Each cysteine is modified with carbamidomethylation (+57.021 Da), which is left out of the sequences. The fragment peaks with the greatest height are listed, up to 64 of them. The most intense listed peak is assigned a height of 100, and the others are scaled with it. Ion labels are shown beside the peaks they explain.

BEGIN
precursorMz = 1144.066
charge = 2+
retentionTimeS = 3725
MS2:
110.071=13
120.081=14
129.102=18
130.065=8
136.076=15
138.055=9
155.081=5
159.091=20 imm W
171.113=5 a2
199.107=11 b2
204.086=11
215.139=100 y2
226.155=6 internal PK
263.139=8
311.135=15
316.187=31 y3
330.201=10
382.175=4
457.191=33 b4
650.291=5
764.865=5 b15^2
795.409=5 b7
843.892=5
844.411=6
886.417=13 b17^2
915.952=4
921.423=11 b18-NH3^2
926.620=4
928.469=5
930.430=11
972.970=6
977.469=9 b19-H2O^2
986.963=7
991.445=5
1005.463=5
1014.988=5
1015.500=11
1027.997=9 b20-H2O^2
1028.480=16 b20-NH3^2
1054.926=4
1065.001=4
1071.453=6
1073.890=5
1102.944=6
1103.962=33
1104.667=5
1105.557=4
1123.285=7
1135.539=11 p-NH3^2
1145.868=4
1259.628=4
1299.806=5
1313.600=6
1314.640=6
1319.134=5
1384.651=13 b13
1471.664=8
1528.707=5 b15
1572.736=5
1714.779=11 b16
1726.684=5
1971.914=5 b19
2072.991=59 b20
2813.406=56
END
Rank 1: PTEEPKLGSTCLASGWGSITPV - 90%

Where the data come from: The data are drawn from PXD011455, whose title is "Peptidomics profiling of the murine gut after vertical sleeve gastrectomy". This sample is of Mus musculus origin. Sample details: extract: 80% acetonitrile supernatant, HLB solid phase extraction, reduced and alkylated peptides. The peptides were analyzed without enzymatic digestion. MS instrument: Q Exactive.